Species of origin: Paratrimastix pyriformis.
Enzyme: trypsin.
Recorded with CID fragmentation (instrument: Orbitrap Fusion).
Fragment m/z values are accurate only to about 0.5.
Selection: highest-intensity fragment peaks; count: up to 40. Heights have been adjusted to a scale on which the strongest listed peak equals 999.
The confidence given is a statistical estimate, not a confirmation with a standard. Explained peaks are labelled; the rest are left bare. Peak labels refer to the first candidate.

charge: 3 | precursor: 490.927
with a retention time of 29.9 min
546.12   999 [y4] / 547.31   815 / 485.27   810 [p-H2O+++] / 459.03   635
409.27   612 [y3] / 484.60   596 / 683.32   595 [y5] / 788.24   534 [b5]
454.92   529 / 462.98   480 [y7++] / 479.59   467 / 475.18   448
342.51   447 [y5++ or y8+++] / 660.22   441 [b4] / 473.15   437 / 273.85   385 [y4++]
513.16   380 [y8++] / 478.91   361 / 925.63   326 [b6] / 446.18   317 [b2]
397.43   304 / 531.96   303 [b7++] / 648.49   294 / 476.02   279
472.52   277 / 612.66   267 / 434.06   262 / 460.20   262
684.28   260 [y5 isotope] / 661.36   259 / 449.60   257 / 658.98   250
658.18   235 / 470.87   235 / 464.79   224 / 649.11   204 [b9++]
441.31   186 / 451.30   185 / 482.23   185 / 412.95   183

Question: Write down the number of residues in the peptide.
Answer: 10 residues long.

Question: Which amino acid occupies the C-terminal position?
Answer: Arginine [R].

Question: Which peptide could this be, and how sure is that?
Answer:
#1 [TMT6plex]-SETIQHHYAR, 0.99

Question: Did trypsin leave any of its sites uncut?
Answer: It has none.

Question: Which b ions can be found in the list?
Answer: b2, b4, b5, b6, b7 and b9.